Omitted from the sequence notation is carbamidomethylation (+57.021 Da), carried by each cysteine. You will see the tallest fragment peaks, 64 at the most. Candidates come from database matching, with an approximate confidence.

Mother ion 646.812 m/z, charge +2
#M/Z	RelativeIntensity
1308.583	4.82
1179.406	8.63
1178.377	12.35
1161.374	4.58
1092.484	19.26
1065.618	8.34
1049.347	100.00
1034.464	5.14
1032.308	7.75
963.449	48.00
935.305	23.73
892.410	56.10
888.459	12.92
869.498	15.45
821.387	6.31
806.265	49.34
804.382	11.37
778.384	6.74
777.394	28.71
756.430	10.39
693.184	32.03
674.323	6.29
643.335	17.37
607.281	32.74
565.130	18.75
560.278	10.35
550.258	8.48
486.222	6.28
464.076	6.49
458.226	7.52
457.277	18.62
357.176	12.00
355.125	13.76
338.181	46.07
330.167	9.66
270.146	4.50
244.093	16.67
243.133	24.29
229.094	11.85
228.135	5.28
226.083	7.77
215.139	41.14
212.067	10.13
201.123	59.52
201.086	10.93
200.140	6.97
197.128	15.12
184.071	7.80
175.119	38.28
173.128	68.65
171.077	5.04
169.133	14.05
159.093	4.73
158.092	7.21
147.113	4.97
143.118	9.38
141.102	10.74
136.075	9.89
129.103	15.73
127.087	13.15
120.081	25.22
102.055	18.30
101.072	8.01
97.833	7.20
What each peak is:
102.06,imm. E
136.08,imm. Y
158.09,y1-NH3
173.13,a2
175.12,y1
201.12,b2
228.14,internal-GLG
244.09,internal-AN(+0.98)G
330.17,b3
338.18,y2
357.18,internal-AN(+0.98)GL
550.26,y4
607.28,y5
777.39,y7
892.41,y8
963.45,y9
1092.48,y10
Sequence: SLEAN(+0.98)GLGPDYR
Est. probability: 99%
Next best: nothing close
Elemental formula: C55H85N15O21 | Theoretical neutral mass: 1291.6044 Da | Bonds covered: 8 of 11 | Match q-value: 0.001 | Observed mass: 1291.609 Da | Order not fixed by the main ion series: S1-L2, G6-L7, P9-D10

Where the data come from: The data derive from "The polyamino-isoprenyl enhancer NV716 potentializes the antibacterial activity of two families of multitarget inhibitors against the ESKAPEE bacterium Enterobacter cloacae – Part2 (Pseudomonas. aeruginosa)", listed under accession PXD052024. The analysed material came from Pseudomonas aeruginosa BWHPSA046. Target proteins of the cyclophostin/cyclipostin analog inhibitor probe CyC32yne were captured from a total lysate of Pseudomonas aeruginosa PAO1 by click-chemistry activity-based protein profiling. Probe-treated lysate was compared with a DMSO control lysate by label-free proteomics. Experimental condition: strain: PAO1; material: total cell lysate; extract: streptavidin enrichment of desthiobiotin-clicked proteins. Proteins were proteolysed with trypsin. The spectra were recorded on Q Exactive Plus. Fragments with a clear isotope pattern were recalculated as singly charged ions.